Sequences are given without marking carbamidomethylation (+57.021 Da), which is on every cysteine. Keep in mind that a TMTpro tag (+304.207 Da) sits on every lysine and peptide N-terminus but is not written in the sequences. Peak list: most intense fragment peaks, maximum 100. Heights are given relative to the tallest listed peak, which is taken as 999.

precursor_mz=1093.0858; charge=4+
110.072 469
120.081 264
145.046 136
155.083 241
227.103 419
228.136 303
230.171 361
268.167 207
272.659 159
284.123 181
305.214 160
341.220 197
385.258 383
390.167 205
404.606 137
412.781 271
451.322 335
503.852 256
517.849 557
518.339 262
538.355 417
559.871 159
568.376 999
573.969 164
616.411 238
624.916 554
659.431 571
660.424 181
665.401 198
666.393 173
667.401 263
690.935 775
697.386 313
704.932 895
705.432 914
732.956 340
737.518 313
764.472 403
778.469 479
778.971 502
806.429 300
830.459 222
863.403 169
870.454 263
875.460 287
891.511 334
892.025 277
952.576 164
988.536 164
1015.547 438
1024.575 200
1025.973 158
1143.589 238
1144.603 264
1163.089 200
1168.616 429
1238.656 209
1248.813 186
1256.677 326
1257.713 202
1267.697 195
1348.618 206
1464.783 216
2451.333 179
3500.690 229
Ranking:
1) KSPLTICFPEYTGPSAFTEAVAHIQGQYESK [99%]
Chemical formula: C180[13C]21H309N41[15N]6O58S
Precursor mass error: +5.0 ppm
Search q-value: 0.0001
Precursor neutral mass: 4368.314 Da
What each peak is:
110.072  immonium H
120.081  immonium F
155.083  internal GP
227.103  internal PE
305.214  cleaved tag
390.167  internal PEY
412.781  b2++
451.322  y1
517.849  b4++
538.355  y2
559.871  b5-NH3++
568.376  b5++
616.411  b6-NH3++
624.916  b6++
667.401  y3
697.386  y9++
704.932  b7++
705.432  b7++ isotope
737.518  b1
778.469  b8++
778.971  b8++ isotope
830.459  y4
891.511  b10++
1015.547  y6
1143.589  y7
1238.656  y8-H2O
1248.813  b6
1256.677  y8
1464.783  y10

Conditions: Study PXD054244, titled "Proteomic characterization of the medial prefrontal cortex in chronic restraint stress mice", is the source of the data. Sampled organism(s): Mus musculus. Experimental condition: material: medial prefrontal cortex. Protein cleavage by trypsin. Spectrometer: Orbitrap Fusion Lumos.